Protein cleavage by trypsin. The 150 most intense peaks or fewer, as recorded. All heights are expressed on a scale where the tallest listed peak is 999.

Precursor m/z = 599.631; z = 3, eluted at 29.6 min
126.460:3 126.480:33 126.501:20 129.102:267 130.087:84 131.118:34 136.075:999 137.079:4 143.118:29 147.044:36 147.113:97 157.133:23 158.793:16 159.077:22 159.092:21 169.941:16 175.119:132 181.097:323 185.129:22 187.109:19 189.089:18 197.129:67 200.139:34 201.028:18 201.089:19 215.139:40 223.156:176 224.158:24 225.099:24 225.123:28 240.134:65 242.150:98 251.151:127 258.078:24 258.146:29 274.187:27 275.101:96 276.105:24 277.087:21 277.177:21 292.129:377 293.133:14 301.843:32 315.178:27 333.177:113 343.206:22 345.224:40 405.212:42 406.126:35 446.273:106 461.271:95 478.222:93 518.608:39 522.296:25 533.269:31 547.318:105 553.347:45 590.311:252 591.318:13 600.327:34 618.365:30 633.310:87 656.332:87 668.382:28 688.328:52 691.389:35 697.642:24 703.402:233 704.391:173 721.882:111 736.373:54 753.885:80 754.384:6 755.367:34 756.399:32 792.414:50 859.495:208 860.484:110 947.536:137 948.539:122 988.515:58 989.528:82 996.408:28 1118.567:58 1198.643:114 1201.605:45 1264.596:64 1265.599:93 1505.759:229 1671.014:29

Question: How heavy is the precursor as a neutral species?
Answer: Result 1795.871 Da; calc: (m/z − 1.00728) × 3.

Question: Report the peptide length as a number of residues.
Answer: It has 15 residues.

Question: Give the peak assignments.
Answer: 147.113 is y1 +K | 333.177 is y3 +GE | 461.271 is y4 +K | 590.311 is y5 +E | 703.402 is y6 +I | 859.495 is y8 +GV | 988.515 is y9 +E | 1264.596 is y11 +M[+15.9949]E | 1505.759 is y13 +LQ | 292.129 is b2 +YQ | 405.212 is b3 +L | 533.269 is b4 +Q | 129.102 is y1-H2O | 130.087 is y1-NH3 | 258.146 is y2-H2O | 688.328 is y12-NH3^2+ | 275.101 is b2-NH3 | 242.150 is int(QL) | 277.087 is int(M[+15.9949]E) | 406.126 is int(M[+15.9949]EE) | 136.075 is immonium Y | 137.079 is immonium Y iso1 | 276.105 is b2-NH3 iso1 | 293.133 is b2 iso1 | 591.318 is y5 iso1 | 1265.599 is y11 iso1

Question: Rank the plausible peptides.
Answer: YQLQM[+15.9949]EEGVIEKGEK (confidence 99%)

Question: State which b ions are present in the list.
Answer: b2, b3 and b4.